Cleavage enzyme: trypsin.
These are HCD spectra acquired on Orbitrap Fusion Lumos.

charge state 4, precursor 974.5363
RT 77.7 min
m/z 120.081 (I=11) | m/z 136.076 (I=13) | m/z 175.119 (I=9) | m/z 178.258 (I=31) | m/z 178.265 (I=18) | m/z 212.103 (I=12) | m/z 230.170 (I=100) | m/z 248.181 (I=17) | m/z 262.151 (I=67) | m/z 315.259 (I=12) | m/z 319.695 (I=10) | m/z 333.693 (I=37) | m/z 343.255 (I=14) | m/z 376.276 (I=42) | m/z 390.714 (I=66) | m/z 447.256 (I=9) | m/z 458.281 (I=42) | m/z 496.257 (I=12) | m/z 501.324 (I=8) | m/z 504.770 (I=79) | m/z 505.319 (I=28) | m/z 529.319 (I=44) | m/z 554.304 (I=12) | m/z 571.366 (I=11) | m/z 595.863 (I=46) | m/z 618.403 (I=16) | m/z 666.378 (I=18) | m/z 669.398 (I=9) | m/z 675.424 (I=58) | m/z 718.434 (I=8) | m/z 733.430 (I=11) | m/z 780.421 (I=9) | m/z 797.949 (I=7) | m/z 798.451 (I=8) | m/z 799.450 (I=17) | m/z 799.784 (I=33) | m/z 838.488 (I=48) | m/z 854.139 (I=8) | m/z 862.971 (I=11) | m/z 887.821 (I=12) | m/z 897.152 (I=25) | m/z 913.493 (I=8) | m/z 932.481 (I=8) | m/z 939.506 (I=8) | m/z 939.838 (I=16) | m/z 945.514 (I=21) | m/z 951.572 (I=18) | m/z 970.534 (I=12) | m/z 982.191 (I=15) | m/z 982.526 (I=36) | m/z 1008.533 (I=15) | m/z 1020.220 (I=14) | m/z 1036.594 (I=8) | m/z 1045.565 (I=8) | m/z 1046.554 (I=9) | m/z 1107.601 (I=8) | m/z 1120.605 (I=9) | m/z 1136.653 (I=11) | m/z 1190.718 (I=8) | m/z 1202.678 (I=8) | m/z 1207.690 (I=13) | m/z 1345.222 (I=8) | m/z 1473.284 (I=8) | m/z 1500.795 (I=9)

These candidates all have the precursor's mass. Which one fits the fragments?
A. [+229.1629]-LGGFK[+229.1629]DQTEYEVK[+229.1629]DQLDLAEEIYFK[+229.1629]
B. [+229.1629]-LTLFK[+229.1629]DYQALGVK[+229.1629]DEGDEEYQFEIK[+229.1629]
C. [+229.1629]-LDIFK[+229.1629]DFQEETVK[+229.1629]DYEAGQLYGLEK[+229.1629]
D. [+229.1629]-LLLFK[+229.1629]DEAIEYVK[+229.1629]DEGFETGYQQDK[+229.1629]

C, namely [+229.1629]-LDIFK[+229.1629]DFQEETVK[+229.1629]DYEAGQLYGLEK[+229.1629]. Matched b and y ions stand at 4 for A, 3 for B, 20 for C and 2 for D.

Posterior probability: 0.99
Annotation: 120.081 -> immonium F | 136.076 -> immonium Y | 230.170 -> whole tag | 315.259 -> a1 | 343.255 -> b1 | 376.276 -> y1 | 458.281 -> b2 | 505.319 -> y2 | 571.366 -> b3 | 595.863 -> b6++ | 618.403 -> y3 | 669.398 -> b7++ | 675.424 -> y4 | 718.434 -> b4 | 733.430 -> b8++ | 797.949 -> b9++ | 798.451 -> b9++ 13C | 799.450 -> b14+++ | 799.784 -> b14+++ 13C | 838.488 -> y5 | 939.506 -> b18+++ | 939.838 -> b18+++ 13C | 951.572 -> y6 | 982.191 -> b19+++ | 982.526 -> b19+++ 13C | 1136.653 -> y8 | 1190.718 -> b6 | 1207.690 -> y9